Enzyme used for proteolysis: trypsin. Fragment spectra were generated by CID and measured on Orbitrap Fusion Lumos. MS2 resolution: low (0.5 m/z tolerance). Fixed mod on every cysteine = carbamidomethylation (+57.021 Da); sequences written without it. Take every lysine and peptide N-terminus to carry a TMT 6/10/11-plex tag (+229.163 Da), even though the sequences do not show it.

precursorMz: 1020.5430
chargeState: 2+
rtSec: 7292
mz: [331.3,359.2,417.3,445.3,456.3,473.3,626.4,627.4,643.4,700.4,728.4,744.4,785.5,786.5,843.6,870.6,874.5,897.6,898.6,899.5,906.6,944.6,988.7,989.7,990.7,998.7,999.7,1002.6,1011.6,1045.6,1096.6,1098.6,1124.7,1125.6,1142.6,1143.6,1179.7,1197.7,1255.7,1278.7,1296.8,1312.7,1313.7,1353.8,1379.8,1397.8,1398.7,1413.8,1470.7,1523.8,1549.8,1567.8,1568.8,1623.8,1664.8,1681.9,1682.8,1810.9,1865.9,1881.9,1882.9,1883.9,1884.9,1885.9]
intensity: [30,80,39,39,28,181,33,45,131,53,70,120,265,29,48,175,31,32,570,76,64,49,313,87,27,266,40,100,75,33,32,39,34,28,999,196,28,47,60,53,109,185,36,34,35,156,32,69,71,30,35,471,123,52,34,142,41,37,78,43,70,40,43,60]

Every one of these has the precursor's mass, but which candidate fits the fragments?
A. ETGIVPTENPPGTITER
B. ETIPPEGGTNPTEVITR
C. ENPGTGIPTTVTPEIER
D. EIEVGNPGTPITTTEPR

The answer is C.

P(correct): 99%
Marked peaks:
- 331.3: a1
- 359.2: b1
- 417.3: y3
- 445.3: a2
- 456.3: b2-NH3
- 473.3: b2
- 626.4: y5-NH3
- 627.4: b4
- 643.4: y5
- 700.4: a5
- 728.4: b5
- 744.4: y6
- 785.5: b6
- 786.5: b6 M+1
- 843.6: y7
- 870.6: a7
- 898.6: b7
- 899.5: b7 M+1
- 944.6: y8
- 1011.6: parent-H2O^2+
- 1045.6: y9
- 1096.6: b9
- 1124.7: y10-H2O
- 1142.6: y10
- 1143.6: y10 M+1
- 1179.7: b10-H2O
- 1197.7: b10
- 1255.7: y11
- 1278.7: b11-H2O
- 1296.8: b11
- 1312.7: y12
- 1313.7: y12 M+1
- 1379.8: b12-H2O
- 1397.8: b12
- 1398.7: b12 M+1
- 1413.8: y13
- 1470.7: y14
- 1549.8: y15-H2O
- 1567.8: y15
- 1568.8: y15 M+1
- 1623.8: b14
- 1681.9: y16
- 1682.8: y16 M+1
- 1865.9: b16